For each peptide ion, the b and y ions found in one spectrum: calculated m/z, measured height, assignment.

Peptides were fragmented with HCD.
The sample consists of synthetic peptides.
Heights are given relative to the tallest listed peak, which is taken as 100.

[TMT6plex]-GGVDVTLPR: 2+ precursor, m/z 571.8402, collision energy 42
175.119 28 y1
272.172 37 y2
287.192 6 b1
344.213 11 b2
385.256 6 y3
443.282 14 b3
486.303 8 y4
558.308 100 b4
585.372 46 y5
657.377 29 b5
700.399 3 y6
758.425 26 b6
799.467 2 y7
856.489 2 y8
871.509 3 b7

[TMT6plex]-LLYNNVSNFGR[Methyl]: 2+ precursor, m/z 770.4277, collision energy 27
189.135 26 y1
246.156 6 y2
343.254 100 b1
393.224 5 y3
456.338 73 b2
507.267 5 y4
594.299 19 y5
619.402 28 b3
693.368 9 y6
733.445 18 b4
807.411 12 y7
847.488 14 b5
921.454 22 y8
946.556 15 b6
1033.588 6 b7
1084.517 39 y9
1147.631 9 b8
1197.601 42 y10
1294.699 7 b9
1351.721 14 b10

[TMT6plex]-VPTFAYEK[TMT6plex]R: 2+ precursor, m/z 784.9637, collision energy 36
175.119 8 y1
329.239 69 b1
527.339 2 b3
532.377 15 y2
620.848 25 y8²⁺
661.419 1 y3
674.407 2 b4
697.908 2 b8²⁺
745.445 2 b5
824.483 2 y4
895.520 4 y5
908.508 2 b6
1037.551 5 b7
1042.588 3 y6
1143.636 3 y7
1240.689 100 y8
1394.808 5 b8

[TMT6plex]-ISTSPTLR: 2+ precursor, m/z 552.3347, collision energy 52
175.119 100 y1
288.203 12 y2
343.254 36 b1
381.211 3 y7²⁺
389.251 1 y3
430.286 25 b2
486.303 10 y4
531.334 25 b3
573.336 4 y5
618.366 31 b4
674.383 2 y6
761.415 5 y7
816.466 2 b6

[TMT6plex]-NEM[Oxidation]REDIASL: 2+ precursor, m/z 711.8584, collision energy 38
132.102 28 y1
219.134 80 y2
290.171 8 y3
344.213 48 b1
453.221 4 b5²⁺
473.256 80 b2
510.735 100 b6²⁺
567.277 16 b7²⁺
602.795 16 b8²⁺
620.291 8 b3
646.311 12 b9²⁺
647.325 4 y6
803.426 16 y7
1204.583 44 b8